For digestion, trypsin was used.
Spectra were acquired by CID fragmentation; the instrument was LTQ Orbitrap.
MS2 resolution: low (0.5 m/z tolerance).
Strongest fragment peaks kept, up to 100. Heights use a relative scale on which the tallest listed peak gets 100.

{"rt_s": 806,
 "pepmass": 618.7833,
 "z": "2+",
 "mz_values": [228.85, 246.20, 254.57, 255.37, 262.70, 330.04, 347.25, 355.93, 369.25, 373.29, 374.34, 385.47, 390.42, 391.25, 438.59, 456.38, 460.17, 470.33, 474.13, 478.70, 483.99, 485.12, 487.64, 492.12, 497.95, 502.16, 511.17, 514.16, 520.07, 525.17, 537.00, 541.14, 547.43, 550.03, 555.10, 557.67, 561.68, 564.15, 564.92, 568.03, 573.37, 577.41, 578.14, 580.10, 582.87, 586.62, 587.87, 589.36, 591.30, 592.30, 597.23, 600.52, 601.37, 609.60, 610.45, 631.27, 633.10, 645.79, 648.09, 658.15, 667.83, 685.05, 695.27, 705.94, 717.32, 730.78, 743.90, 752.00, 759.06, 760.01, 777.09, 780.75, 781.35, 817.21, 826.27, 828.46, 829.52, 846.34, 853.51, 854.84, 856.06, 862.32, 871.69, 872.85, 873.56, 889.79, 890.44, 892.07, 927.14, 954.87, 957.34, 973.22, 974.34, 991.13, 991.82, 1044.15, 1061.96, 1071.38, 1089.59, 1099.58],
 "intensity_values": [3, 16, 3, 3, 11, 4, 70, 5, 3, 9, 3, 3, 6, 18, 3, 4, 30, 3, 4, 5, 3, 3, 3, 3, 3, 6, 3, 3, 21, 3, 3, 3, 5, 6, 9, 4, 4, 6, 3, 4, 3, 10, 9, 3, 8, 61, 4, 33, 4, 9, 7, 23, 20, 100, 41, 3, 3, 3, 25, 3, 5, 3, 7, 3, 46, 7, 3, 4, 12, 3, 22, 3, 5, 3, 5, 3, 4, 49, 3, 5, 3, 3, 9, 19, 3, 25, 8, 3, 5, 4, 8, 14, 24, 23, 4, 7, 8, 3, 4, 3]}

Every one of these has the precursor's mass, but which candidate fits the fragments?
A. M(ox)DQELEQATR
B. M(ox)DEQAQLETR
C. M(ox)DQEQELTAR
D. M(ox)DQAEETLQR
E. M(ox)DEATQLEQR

It's C: M(ox)DQEQELTAR.

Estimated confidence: 99%
Assignments:
y2 246.20
y3-NH3 330.04
y3 347.25
b3 391.25
y4 460.17
a4 492.12
b4-H2O 502.16
b4 520.07
y5 589.36
p-H2O 2+ 609.60
b5 648.09
y6 717.32
b6-H2O 759.06
b6 777.09
y7 846.34
b7 890.44
y8-NH3 957.34
b8-H2O 973.22
y8 974.34
b8 991.13
y9-H2O 1071.38